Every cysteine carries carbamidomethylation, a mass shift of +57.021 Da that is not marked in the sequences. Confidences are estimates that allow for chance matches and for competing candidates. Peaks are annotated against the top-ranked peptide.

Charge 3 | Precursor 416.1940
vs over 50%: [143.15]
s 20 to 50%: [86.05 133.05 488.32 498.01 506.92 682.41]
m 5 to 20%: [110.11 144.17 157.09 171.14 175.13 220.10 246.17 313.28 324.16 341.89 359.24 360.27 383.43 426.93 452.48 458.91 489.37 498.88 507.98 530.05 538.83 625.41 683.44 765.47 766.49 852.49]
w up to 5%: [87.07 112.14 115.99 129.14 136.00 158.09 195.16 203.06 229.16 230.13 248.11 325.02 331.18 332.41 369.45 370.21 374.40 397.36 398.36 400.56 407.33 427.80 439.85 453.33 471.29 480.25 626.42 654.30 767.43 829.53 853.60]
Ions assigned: 86.05 [imm L/I] | 110.11 [imm H] | 143.15 [a2] | 157.09 [y1-H2O] | 171.14 [b2] | 175.13 [y1] | 229.16 [y2-NH3] | 246.17 [y2] | 313.28 [y5 2+] | 331.18 [b3] | 341.89 [y6 2+] | 359.24 [y3] | 360.27 [y3 isotope] | 458.91 [y8 2+] | 471.29 [y4-NH3] | 488.32 [y4] | 538.83 [y9 2+] | 625.41 [y5] | 626.42 [y5 isotope] | 682.41 [y6] | 683.44 [y6 isotope] | 829.53 [y7]
Ranking:
- GICSM(+15.99)GHELAR (confidence 0.99)
Modified residues: oxidation on M5
Bonds covered: 9 of 10
Protein match: Transmembrane protein (TGME49_311230, A0A125YPQ0)
Species: Toxoplasma gondii
Observed mass: 1245.560 Da
Residues whose order the peaks leave open: G1-I2

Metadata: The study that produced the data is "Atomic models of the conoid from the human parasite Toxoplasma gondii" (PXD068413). Taxon: Toxoplasma gondii. Enzyme: trypsin. MS instrument: Orbitrap Eclipse. The fragment scans are low resolution (about ±0.5 m/z).